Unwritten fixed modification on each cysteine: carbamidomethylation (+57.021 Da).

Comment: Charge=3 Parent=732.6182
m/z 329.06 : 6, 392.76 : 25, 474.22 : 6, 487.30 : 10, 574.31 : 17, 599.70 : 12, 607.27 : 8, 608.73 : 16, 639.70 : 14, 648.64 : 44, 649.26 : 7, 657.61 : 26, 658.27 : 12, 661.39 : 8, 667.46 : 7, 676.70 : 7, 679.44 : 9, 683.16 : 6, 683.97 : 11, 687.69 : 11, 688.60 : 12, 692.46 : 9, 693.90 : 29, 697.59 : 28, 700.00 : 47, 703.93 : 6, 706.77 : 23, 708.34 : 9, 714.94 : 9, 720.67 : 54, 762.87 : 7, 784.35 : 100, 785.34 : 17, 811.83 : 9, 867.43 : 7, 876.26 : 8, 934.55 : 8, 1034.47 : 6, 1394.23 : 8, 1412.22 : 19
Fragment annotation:
y(3) +GPR	329.06
y(5) +SA	487.30
y(6) +S	574.31
y(8) +PI	784.35
y(8)^2	392.76
y(9)^2 +Y	474.22
y(10) +S	1034.47
y(13)^2 +SSS[+79.9663]	688.60
y(19)^3	703.93
b(12)	1412.22
b(14)^2 +PI	811.83
b(17)^2 +SSA	934.55
y(13)-98^2	639.70
y(13)-18^2	679.44
b(12)-98^2	657.61
b(14)-98^2	762.87
prec-98^3	700.00
y(8)+i	785.34
Likeliest peptide: SRS[+79.9663]S[+79.9663]SVGSSS[+79.9663]SYPISSAGPR
Confidence in the match: speculative, 10%
Other contenders: SRS[+79.9663]S[+79.9663]SVGSS[+79.9663]SSYPISSAGPR (speculative, 10%); SRS[+79.9663]S[+79.9663]SVGS[+79.9663]SSSYPISSAGPR (speculative, 10%); SRS[+79.9663]S[+79.9663]S[+79.9663]VGSSSSYPISSAGPR (speculative, 5%)
Positional isomers that this scan does not fully resolve.

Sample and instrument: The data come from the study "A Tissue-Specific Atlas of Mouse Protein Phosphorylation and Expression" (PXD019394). The sample derives from Mus musculus. Recorded for this sample: run type: fraction series; material: testis; extract: phosphopeptides, SCX-IMAC enrichment; fraction: 2. The proteins were cleaved with trypsin. Fragmentation by CID; spectra measured on LTQ Orbitrap. Expect fragment mass errors of up to 0.5 m/z.